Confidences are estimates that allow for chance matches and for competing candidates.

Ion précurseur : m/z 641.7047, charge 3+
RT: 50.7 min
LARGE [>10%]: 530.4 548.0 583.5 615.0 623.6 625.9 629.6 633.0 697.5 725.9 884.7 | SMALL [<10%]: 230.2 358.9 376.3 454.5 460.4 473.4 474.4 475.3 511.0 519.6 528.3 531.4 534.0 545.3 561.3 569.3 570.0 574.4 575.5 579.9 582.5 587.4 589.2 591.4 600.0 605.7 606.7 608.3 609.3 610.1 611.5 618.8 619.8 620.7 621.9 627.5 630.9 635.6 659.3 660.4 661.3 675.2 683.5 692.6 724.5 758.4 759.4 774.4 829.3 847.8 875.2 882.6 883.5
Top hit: [TMT6plex]-K[TMT6plex]EAC[Carbamidomethyl]FAVEGPK[TMT6plex]
How sure: very strong, 99%
Molecular formula: C78[13C]12H146N17[15N]3O23S
Mass error: +1.0 ppm
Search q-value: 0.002
Source protein: Albumin (ALB, P02769)
Observed mass: 1922.092 Da
Peptide ends: one end was not made by the enzyme
Residues whose order the peaks leave open: E2-F5
Fragment assignments: 376.3 -> y1, 473.4 -> y2, 530.4 -> y3, 531.4 -> y3 13C, 548.0 -> b5^2, 583.5 -> b6^2, 587.4 -> b1, 633.0 -> b7^2, 659.3 -> y4, 660.4 -> y4 13C, 697.5 -> b8^2, 725.9 -> b9^2, 758.4 -> y5

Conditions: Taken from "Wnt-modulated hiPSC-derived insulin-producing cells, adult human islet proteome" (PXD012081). The sample was prepared from Homo sapiens. Sample conditions: run type: fraction series; material: hiPSC-derived pancreatic endocrine cells and adult pancreatic islets (mixed in TMT pool); extract: basic pH reversed-phase peptide fraction. For digestion, trypsin was used. Fragment spectra were generated by CID and measured on Orbitrap Fusion. MS2 resolution: low (0.5 m/z tolerance).